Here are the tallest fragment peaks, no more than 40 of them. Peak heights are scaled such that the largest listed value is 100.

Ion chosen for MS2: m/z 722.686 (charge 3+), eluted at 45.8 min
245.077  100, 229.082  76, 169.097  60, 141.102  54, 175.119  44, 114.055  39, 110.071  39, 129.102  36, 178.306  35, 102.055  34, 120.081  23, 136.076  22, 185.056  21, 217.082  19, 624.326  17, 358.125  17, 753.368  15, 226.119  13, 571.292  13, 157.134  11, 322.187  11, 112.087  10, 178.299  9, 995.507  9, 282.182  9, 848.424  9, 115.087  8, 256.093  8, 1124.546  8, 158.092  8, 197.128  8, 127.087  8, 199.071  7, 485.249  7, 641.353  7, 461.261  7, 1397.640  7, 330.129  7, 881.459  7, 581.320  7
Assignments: y1 +R = 175.119, y2 +F = 322.187, y4 +YR = 641.353, y8++ = 571.292, y14++ = 848.424, b1 +(ac)-A = 114.055, b2 +D = 229.082, b3 +E = 358.125, y1-NH3 = 158.092, y3-NH3 = 461.261, y4-NH3 = 624.326, y5-NH3 = 753.368, y6-NH3 = 881.459, y7-NH3 = 995.507, y8-NH3 = 1124.546, y11-NH3 = 1397.640, a3 = 330.129, internal PA-CO = 141.102, internal PA = 169.097, internal TD-H2O = 199.071, internal TD = 217.082, internal DE = 245.077, internal IPA = 282.182, E immonium = 102.055, R-NH3 immonium = 112.087, F immonium = 120.081, Y immonium = 136.076
Putative IDs:
1) (ac)-ADEIPALGTDENKEYRFR (prob. 90%)
Modifications: acetylation on the N-terminus
Molecular formula: C94H144N26O33
Calculated monoisotopic mass: 2165.0389 Da
Share of listed intensity explained: 75%
Backbone bonds with an ion: 8 of 17
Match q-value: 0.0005
Measured neutral mass: 2165.036 Da

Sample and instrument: The biological source of the sample is Scylla paramamosain. The protein sample was treated with trypsin for digestion. Precursors were fragmented using HCD; instrument: Orbitrap Fusion Lumos.